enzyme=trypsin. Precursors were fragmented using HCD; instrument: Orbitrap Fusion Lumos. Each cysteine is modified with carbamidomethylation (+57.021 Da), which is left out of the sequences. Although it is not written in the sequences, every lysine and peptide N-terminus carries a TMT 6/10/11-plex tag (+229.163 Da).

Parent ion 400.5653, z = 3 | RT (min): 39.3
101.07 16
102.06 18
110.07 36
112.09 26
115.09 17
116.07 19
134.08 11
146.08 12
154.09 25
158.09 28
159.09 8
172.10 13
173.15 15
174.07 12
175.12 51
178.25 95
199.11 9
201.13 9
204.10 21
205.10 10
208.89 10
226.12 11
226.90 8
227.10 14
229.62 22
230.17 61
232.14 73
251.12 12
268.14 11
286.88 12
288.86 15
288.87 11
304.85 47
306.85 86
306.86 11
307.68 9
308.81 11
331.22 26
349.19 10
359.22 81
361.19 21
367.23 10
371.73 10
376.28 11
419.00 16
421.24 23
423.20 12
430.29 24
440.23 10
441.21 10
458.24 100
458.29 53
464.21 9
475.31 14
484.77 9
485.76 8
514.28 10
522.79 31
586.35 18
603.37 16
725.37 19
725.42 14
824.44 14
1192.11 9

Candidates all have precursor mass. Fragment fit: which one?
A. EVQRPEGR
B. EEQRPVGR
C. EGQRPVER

(A)
Ion types: b and y; matched: 12 for A, 5 for B and 3 for C.

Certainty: 0.99
Fragment ions:
175.12	y(1)
232.14	y(2)
361.19	y(3)
458.24	y(4)
229.62	y(4)++
307.68	y(5)++
421.24	y(7)++
359.22	b(1)
458.29	b(2)
586.35	b(3)
371.73	b(4)++
484.77	b(6)++
158.09	y(1)-NH3
440.23	y(4)-H2O
441.21	y(4)-NH3
725.37	y(6)-NH3
824.44	y(7)-NH3
725.42	b(4)-NH3
331.22	a(1)
430.29	a(2)
199.11	internal PE-CO
227.10	internal PE
101.07	immonium Q
102.06	immonium E
112.09	immonium R-NH3
230.17	tag ion